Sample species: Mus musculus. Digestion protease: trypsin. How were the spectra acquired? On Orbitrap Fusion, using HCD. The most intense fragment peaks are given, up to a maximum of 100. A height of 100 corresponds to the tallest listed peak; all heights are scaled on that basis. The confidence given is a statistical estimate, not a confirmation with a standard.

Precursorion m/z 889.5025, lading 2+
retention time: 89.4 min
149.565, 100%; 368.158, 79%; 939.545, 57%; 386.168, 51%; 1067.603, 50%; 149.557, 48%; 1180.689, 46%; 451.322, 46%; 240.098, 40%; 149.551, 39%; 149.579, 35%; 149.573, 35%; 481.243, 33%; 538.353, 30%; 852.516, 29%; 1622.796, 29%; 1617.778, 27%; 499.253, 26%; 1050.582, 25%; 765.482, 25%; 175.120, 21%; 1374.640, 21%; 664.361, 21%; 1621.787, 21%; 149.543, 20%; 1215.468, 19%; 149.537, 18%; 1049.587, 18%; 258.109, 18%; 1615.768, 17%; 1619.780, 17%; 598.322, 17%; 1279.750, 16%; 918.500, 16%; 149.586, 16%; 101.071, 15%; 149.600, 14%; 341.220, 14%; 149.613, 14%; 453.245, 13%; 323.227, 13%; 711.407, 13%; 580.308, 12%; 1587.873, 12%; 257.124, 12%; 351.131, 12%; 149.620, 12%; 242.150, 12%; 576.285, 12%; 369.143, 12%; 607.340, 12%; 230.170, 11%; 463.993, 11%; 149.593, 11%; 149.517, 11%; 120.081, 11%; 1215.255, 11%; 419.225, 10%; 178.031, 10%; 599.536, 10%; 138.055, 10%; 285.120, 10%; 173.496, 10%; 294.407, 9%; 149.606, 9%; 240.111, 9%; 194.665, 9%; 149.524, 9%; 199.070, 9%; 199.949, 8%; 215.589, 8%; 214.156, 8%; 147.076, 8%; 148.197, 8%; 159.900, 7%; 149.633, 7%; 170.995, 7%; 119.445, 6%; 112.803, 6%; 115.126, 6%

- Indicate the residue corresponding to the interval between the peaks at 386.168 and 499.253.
  For a gap of 113.085, the match is leucine or isoleucine (L/I), with residue mass 113.084.

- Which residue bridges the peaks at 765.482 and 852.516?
  The two peaks differ by 87.034; this matches serine (S), residue mass 87.032.

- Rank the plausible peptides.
  EQQIVIQSSGGLSK(+304.21), very strong, 99%

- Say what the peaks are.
  - 451.322: y1+
- 538.353: y2+
- 765.482: y5+
- 852.516: y6+
- 939.545: y7+
- 1067.603: y8+
- 1180.689: y9+
- 1279.750: y10+
- 258.109: b2+
- 386.168: b3+
- 499.253: b4+
- 598.322: b5+
- 711.407: b6+
- 1049.587: y8-H2O+
- 1050.582: y8-NH3+
- 240.098: b2-H2O+
- 368.158: b3-H2O+
- 369.143: b3-NH3+
- 481.243: b4-H2O+
- 580.308: b5-H2O+
- 214.156: int. QI-CO
- 242.150: int. QI
- 257.124: int. QQ
- 341.220: int. QIV
- 101.071: imm Q

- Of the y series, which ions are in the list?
  y1, y2, y5, y6, y7, y8, y9 and y10.